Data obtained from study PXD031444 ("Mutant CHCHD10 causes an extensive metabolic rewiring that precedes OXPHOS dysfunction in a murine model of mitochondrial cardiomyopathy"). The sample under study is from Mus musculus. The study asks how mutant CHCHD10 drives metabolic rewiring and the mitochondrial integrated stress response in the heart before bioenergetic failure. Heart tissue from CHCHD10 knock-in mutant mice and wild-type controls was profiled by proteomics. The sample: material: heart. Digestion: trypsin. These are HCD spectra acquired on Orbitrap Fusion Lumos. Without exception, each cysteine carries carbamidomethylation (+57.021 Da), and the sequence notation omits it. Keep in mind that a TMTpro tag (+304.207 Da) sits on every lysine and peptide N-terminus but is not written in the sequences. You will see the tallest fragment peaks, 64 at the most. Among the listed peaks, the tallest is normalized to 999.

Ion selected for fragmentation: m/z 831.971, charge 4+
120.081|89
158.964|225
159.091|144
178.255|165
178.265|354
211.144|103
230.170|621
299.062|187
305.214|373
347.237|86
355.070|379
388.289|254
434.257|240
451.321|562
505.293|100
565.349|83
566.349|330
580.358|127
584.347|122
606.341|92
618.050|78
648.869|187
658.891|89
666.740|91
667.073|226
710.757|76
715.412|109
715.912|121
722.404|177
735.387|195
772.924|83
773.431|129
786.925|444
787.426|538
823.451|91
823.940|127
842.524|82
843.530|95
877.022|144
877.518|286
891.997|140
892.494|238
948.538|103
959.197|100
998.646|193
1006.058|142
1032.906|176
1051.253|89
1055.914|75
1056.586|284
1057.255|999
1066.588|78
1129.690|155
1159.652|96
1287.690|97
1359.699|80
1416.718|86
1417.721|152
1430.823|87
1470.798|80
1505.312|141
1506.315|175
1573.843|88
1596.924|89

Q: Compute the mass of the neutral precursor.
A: Evaluating 4 × (m/z − 1.00728) gives 3323.855 Da.

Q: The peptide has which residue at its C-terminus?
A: Lysine [K].

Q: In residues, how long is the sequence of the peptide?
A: Peptide length = 17 residues.

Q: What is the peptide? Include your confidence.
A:
1. EATEKEFEPLLNWMKDK | 0.99

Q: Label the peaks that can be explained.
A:
120.081: imm F
159.091: imm W
305.214: cleaved tag
434.257: b_1
451.321: y_1
505.293: b_2
565.349: y_4(2+)
566.349: y_2
584.347: b_5(2+)
606.341: b_3
648.869: b_6(2+)
715.412: y_6(2+)
715.912: y_6(2+)+i
722.404: b_7(2+)
735.387: b_4
786.925: b_8(2+)
787.426: b_8(2+)+i
877.022: y_9(2+)
877.518: y_9(2+)+i
891.997: b_10(2+)
892.494: b_10(2+)+i
948.538: b_11(2+)
998.646: y_3
1129.690: y_4

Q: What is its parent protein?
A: Endoplasmin (Hsp90b1, P08113), residues 609 to 625.

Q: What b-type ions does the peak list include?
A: b1, b2, b3, b4, b5, b6, b7, b8, b10 and b11.